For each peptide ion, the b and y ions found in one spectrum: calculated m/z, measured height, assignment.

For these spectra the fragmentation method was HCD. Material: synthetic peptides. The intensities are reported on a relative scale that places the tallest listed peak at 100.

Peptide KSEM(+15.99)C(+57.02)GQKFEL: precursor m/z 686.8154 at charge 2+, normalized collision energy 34
peak 132.102 I=26 y1
peak 216.134 I=26 b2
peak 261.145 I=19 y2
peak 345.177 I=26 b3
peak 408.213 I=19 y3
peak 483.213 I=7 b8 2+
peak 492.212 I=11 b4
peak 536.308 I=48 y4
peak 556.747 I=93 b9 2+
peak 621.268 I=81 b10 2+
peak 652.243 I=15 b5
peak 709.264 I=30 b6
peak 721.388 I=11 y6
peak 837.323 I=100 b7
peak 881.419 I=11 y7
peak 965.418 I=41 b8
peak 1028.454 I=7 y8
peak 1244.529 I=11 y10

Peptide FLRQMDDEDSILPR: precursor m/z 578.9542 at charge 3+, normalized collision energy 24
peak 175.119 I=8 y1
peak 249.674 I=3 y4 2+
peak 261.160 I=12 b2
peak 272.172 I=46 y2
peak 293.190 I=4 y5 2+
peak 385.256 I=100 y3
peak 396.197 I=15 b6 2+
peak 415.224 I=9 y7 2+
peak 417.261 I=4 b3
peak 453.711 I=22 b7 2+
peak 498.340 I=47 y4
peak 518.232 I=20 b8 2+
peak 545.319 I=5 b4
peak 575.745 I=43 b9 2+
peak 585.372 I=69 y5
peak 619.261 I=18 b10 2+
peak 676.360 I=11 b5
peak 700.399 I=59 y6
peak 737.851 I=19 y12 2+
peak 791.387 I=14 b6
peak 794.393 I=5 y13 2+
peak 829.441 I=15 y7
peak 906.414 I=25 b7
peak 944.468 I=11 y8
peak 1035.456 I=16 b8
peak 1059.495 I=3 y9
peak 1150.483 I=8 b9
peak 1237.515 I=12 b10

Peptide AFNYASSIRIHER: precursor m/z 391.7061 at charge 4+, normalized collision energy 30
peak 175.119 I=16 y1
peak 219.113 I=11 b2
peak 304.162 I=1 y2
peak 333.156 I=7 b3
peak 355.706 I=3 y5 2+
peak 412.248 I=7 y6 2+
peak 441.220 I=5 y3
peak 455.764 I=21 y7 2+
peak 499.281 I=100 y8 2+
peak 534.799 I=80 y9 2+
peak 554.305 I=5 y4
peak 616.331 I=28 y10 2+
peak 673.352 I=9 y11 2+

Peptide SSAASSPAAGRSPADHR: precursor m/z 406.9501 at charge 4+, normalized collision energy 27
peak 175.071 I=22 b2
peak 175.119 I=10 y1
peak 246.108 I=9 b3
peak 312.178 I=100 y2
peak 317.146 I=5 b4
peak 322.834 I=2 y9 3+
peak 378.864 I=82 y11 3+
peak 404.178 I=2 b5
peak 407.874 I=9 y12 3+
peak 427.205 I=1 y3
peak 448.228 I=13 y8 2+
peak 483.747 I=49 y9 2+
peak 484.243 I=23 y15 3+
peak 491.210 I=2 b6
peak 519.265 I=54 y10 2+
peak 567.792 I=73 y11 2+
peak 595.295 I=2 y5
peak 611.308 I=19 y12 2+
peak 654.824 I=45 y13 2+
peak 682.327 I=3 y6
peak 690.342 I=12 y14 2+

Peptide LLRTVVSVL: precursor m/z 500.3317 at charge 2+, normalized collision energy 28
peak 132.102 I=41 y1
peak 227.175 I=2 b2
peak 231.170 I=18 y2
peak 318.202 I=3 y3
peak 341.734 I=2 b6 2+
peak 383.277 I=2 b3
peak 385.250 I=11 b7 2+
peak 417.271 I=2 y4
peak 434.784 I=3 b8 2+
peak 484.324 I=1 b4
peak 583.393 I=11 b5
peak 682.461 I=39 b6
peak 769.493 I=100 b7
peak 773.488 I=4 y7
peak 868.561 I=81 b8

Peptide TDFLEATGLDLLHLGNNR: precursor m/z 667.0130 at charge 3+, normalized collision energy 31
peak 175.119 I=16 y1
peak 217.082 I=71 b2
peak 289.162 I=3 y2
peak 355.688 I=12 y6 2+
peak 364.150 I=83 b3
peak 403.205 I=4 y3
peak 460.226 I=54 y4
peak 468.772 I=4 y8 2+
peak 477.234 I=9 b4
peak 526.286 I=11 y9 2+
peak 573.310 I=54 y5
peak 582.828 I=9 y10 2+
peak 606.277 I=7 b5
peak 611.339 I=49 y11 2+
peak 661.862 I=69 y12 2+
peak 697.381 I=94 y13 2+
peak 710.369 I=92 y6
peak 761.902 I=100 y14 2+
peak 818.444 I=45 y15 2+
peak 823.453 I=43 y7
peak 891.979 I=21 y16 2+
peak 936.537 I=24 y8
peak 1051.564 I=33 y9
peak 1164.648 I=4 y10
peak 1221.670 I=15 y11
peak 1322.718 I=6 y12

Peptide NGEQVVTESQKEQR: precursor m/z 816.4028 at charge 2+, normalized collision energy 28
peak 172.072 I=8 b2
peak 175.119 I=8 y1
peak 301.114 I=25 b3
peak 303.178 I=24 y2
peak 429.173 I=37 b4
peak 432.220 I=13 y3
peak 528.241 I=44 b5
peak 552.786 I=2 y9 2+
peak 560.315 I=11 y4
peak 602.320 I=6 y10 2+
peak 627.310 I=20 b6
peak 666.349 I=27 y11 2+
peak 688.374 I=7 y5
peak 728.357 I=6 b7
peak 730.871 I=14 y12 2+
peak 759.381 I=16 y13 2+
peak 775.406 I=34 y6
peak 857.400 I=2 b8
peak 904.448 I=29 y7
peak 944.432 I=2 b9
peak 1005.496 I=100 y8
peak 1104.564 I=89 y9
peak 1203.633 I=30 y10
peak 1329.628 I=7 b12
peak 1331.691 I=13 y11

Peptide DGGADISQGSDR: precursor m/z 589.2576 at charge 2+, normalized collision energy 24
peak 173.056 I=5 b2
peak 175.119 I=3 y1
peak 230.077 I=31 b3
peak 290.146 I=3 y2
peak 301.114 I=23 b4
peak 377.178 I=4 y3
peak 416.141 I=33 b5
peak 434.199 I=24 y4
peak 474.723 I=4 y9 2+
peak 503.233 I=5 y10 2+
peak 529.225 I=20 b6
peak 531.744 I=3 y11 2+
peak 562.258 I=18 y5
peak 616.257 I=5 b7
peak 649.290 I=100 y6
peak 744.316 I=3 b8
peak 762.374 I=28 y7
peak 877.401 I=50 y8
peak 948.438 I=8 y9
peak 1005.460 I=3 y10

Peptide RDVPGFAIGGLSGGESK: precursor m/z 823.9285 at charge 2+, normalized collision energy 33
peak 147.113 I=26 y1
peak 234.145 I=100 y2
peak 272.135 I=42 b2
peak 363.187 I=8 y3
peak 371.204 I=55 b3
peak 420.209 I=21 y4
peak 428.737 I=2 b8 2+
peak 457.248 I=7 b9 2+
peak 468.257 I=2 b4
peak 477.230 I=38 y5
peak 485.759 I=7 b10 2+
peak 525.278 I=12 b5
peak 542.301 I=2 b11 2+
peak 564.262 I=56 y6
peak 585.817 I=3 b12 2+
peak 614.328 I=2 b13 2+
peak 638.830 I=5 y14 2+
peak 642.838 I=3 b14 2+
peak 672.346 I=26 b6
peak 677.346 I=11 y7
peak 734.368 I=18 y8
peak 743.383 I=46 b7
peak 791.389 I=73 y9
peak 856.468 I=68 b8
peak 904.473 I=25 y10
peak 913.489 I=25 b9
peak 970.510 I=40 b10
peak 975.511 I=18 y11
peak 1083.595 I=38 b11
peak 1122.579 I=2 y12
peak 1170.627 I=22 b12
peak 1179.600 I=6 y13
peak 1227.648 I=18 b13
peak 1276.653 I=32 y14
peak 1284.670 I=18 b14
peak 1375.722 I=7 y15
peak 1413.712 I=52 b15
peak 1500.744 I=13 b16

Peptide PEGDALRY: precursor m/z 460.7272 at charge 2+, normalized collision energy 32
peak 182.081 I=4 y1
peak 227.103 I=18 b2
peak 284.124 I=3 b3
peak 338.182 I=4 y2
peak 370.190 I=2 b7 2+
peak 399.151 I=4 b4
peak 451.266 I=4 y3
peak 470.188 I=1 b5
peak 522.303 I=37 y4
peak 637.330 I=6 y5
peak 694.352 I=89 y6
peak 823.394 I=100 y7

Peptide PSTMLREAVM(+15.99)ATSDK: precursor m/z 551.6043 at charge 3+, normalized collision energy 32
peak 147.113 I=24 y1
peak 185.092 I=20 b2
peak 262.140 I=11 y2
peak 286.140 I=2 b3
peak 349.172 I=13 y3
peak 408.208 I=2 b7 2+
peak 443.726 I=6 b8 2+
peak 450.219 I=9 y4
peak 493.260 I=3 b9 2+
peak 521.257 I=10 y5
peak 530.264 I=21 b5
peak 562.274 I=6 y10 2+
peak 566.778 I=8 b10 2+
peak 602.297 I=2 b11 2+
peak 618.816 I=14 y11 2+
peak 668.292 I=9 y6
peak 684.336 I=18 y12 2+
peak 734.860 I=53 y13 2+
peak 753.850 I=2 b14 2+
peak 767.360 I=2 y7
peak 778.376 I=100 y14 2+
peak 886.445 I=6 b8
peak 985.514 I=4 b9

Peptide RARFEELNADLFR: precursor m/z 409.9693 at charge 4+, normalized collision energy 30
peak 175.119 I=27 y1
peak 192.627 I=1 b3 2+
peak 218.139 I=3 y3 2+
peak 266.161 I=1 b4 2+
peak 322.187 I=69 y2
peak 330.682 I=15 b5 2+
peak 395.204 I=91 b6 2+
peak 435.271 I=60 y3
peak 451.746 I=49 b7 2+
peak 508.767 I=100 b8 2+
peak 544.286 I=17 b9 2+
peak 550.298 I=32 y4
peak 601.799 I=34 b10 2+
peak 621.336 I=9 y5

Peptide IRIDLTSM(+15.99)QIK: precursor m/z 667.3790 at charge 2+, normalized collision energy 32
peak 147.113 I=100 y1
peak 260.197 I=58 y2
peak 270.192 I=17 b2
peak 388.255 I=17 y3
peak 473.755 I=17 b8 2+
peak 498.303 I=75 b4
peak 537.784 I=17 b9 2+
peak 611.388 I=33 b5
peak 622.323 I=8 y5
peak 712.435 I=50 b6
peak 723.371 I=8 y6
peak 799.467 I=50 b7
peak 836.455 I=17 y7
peak 946.503 I=42 b8
peak 1064.566 I=8 y9
peak 1074.561 I=67 b9
peak 1187.645 I=25 b10